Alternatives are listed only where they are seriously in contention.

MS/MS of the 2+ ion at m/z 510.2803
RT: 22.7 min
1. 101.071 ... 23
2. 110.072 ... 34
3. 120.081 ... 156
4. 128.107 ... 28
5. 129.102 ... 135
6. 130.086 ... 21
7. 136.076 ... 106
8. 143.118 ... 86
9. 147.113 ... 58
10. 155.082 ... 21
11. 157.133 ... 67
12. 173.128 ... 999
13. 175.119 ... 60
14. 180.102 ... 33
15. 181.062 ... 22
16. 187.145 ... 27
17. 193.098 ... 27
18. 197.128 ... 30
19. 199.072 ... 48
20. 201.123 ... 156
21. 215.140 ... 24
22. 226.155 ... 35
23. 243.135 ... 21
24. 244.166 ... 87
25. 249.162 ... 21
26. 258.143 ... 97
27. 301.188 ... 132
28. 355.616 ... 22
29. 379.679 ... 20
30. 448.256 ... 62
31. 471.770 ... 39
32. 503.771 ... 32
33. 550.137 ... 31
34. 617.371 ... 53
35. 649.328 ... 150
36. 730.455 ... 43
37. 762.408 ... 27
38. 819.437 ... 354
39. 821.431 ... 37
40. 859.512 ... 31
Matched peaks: 147.113 -> y1 +K, 244.166 -> y2 +P, 301.188 -> y3 +G, 448.256 -> y4 +F, 649.328 -> y6 +SN, 762.408 -> y7 +I, 819.437 -> y8 +G, 201.123 -> b2 +SI, 258.143 -> b3 +G, 129.102 -> y1-H2O, 130.086 -> y1-NH3, 226.155 -> y2-H2O, 173.128 -> a2, 155.082 -> int GP, 120.081 -> immonium F
Candidates, best first:
- SIGISNFGPK, 0.99
Modified residues: none
Chemical formula: C46H74N12O14
Monoisotopic mass: 1018.5447 Da
Share of listed intensity explained: 72%
Bonds covered: 7 of 9
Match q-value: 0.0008
Protein: NADP-dependent oxidoreductase domain-containing protein (H312_01173, A0A059F2A8)
Taxon: Anncaliia algerae

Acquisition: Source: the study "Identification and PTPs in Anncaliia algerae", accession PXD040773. Biological source: Anncaliia algerae. Sample details: material: purified polar tubes from germinated spores; extract: total extract: 2.5% SDS with 100 mM DTT. The protein sample was treated with trypsin for digestion. For these measurements the instrument was Q Exactive HF and fragmentation was done by HCD.